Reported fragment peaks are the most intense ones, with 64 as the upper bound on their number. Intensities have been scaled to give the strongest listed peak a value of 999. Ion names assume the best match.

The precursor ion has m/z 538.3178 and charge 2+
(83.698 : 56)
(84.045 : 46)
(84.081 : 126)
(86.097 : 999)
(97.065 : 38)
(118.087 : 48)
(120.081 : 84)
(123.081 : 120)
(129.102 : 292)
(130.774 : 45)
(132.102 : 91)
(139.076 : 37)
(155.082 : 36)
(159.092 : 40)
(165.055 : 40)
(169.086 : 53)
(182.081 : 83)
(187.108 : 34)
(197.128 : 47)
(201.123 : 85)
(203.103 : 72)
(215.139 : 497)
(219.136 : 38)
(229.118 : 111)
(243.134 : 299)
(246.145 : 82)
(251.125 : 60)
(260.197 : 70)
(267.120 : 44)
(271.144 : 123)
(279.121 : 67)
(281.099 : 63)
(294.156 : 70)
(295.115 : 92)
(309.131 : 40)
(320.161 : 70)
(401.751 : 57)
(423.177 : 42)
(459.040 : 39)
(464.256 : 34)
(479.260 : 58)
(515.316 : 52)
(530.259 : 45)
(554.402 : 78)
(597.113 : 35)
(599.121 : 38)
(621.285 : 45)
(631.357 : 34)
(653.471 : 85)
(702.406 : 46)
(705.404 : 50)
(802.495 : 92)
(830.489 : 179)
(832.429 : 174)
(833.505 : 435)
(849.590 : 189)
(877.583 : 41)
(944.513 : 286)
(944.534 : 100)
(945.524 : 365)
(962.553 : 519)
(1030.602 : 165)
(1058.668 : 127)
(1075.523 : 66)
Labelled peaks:
| m/z | ion |
|---|---|
| 132.102 | y1 +I |
| 246.145 | y2 +N |
| 705.404 | y6 |
| 833.505 | y7 +K |
| 243.134 | b2 +IE |
| 830.489 | b7 |
| 944.534 | b8 +N |
| 229.118 | y2-NH3 |
| 945.524 | y8-NH3 |
| 464.256 | b8-NH3(2+) |
| 215.139 | a2 |
| 802.495 | a7 |
| 84.045 | imm E-H2O |
| 84.081 | imm K-NH3 |
| 86.097 | imm L/I |
| 120.081 | imm F |
Ranked matches:
1) IEKRFGVNI (confidence 99%)
Monoisotopic mass: 1074.6186 Da | Mass error: +2.3 ppm | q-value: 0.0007 | From protein: E3 ubiquitin-protein ligase DTX3L (DTX3L, Q8TDB6) | Residues the ladder does not order: I1-E2, R4-V7

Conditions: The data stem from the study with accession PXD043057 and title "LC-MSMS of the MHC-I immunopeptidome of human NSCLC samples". The material is from Homo sapiens. Recorded for this sample: material: lung tumor tissue; clinical group: non-small cell lung carcinoma; extract: MHC class I immunoprecipitation (W6/32), eluted peptides. A protease was not used on the sample before the peptides were measured. Instrument | orbitrap.